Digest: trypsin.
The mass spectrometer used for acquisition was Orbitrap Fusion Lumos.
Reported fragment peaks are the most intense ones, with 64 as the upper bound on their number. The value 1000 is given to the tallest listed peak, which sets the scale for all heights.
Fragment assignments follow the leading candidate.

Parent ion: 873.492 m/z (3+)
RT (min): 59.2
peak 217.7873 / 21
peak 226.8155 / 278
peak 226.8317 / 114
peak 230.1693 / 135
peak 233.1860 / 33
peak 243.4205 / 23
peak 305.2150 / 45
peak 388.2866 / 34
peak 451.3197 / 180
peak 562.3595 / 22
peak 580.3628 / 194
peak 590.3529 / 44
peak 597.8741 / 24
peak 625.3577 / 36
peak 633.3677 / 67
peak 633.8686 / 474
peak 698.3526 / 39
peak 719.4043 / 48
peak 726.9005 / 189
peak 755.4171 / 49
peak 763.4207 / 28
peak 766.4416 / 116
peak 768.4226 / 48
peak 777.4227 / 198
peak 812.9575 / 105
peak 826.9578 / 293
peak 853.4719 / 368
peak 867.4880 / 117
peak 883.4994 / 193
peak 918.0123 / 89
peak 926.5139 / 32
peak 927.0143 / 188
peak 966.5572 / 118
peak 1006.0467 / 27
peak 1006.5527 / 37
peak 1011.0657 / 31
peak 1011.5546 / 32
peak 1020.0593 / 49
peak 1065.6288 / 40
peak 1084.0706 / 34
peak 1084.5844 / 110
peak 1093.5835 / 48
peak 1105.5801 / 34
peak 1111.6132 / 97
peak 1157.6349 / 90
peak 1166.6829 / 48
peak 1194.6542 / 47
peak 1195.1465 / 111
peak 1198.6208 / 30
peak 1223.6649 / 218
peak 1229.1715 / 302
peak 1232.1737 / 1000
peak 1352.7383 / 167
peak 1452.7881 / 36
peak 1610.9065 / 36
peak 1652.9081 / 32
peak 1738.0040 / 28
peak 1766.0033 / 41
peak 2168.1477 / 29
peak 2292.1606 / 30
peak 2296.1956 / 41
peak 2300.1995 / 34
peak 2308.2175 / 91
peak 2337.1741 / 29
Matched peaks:
ion	m/z
y(1) +K(tmtpro)	451.3197
y(2) +E	580.3628
y(3) +W	766.4416
y(4) +S	853.4719
y(5) +I	966.5572
y(6) +V	1065.6288
y(7) +T	1166.6829
y(9) +GE	1352.7383
b(2) +(tmtpro)-RE	590.3529
b(3) +E	719.4043
b(5)²⁺ +K(tmtpro)D	633.8686
b(7) +GE	1452.7881
b(7)²⁺	726.9005
b(8)²⁺ +T	777.4227
b(9) +V	1652.9081
b(9)²⁺	826.9578
b(10) +I	1766.0033
b(10)²⁺	883.4994
b(11)²⁺ +S	927.0143
b(12)²⁺ +W	1020.0593
b(13) +E	2168.1477
b(13)²⁺	1084.5844
y(12)-H2O²⁺	1006.0467
y(12)-NH3²⁺	1006.5527
b(5)-NH3²⁺	625.3577
b(8)-H2O²⁺	768.4226
b(11)-H2O²⁺	918.0123
a(2)	562.3595
a(10)	1738.0040
precursor-H2O³⁺	867.4880
intact tag	305.2150
Candidates, best first:
1. (tmtpro)-REEK(tmtpro)DGETVISWEK(tmtpro) - 99%
Modifications: a TMTpro tag on the N-terminus, a TMTpro tag on K4 and a TMTpro tag on K14 | Molecular formula: C97[13C]21H191N23[15N]6O36 | Calculated mass: 2617.4533 Da | Share of listed intensity explained: 52% | Bonds covered: 10 of 13 | Precursor neutral mass: 2617.454 Da | Stretches of unproven order: R1-E2, K4-D5, G6-E7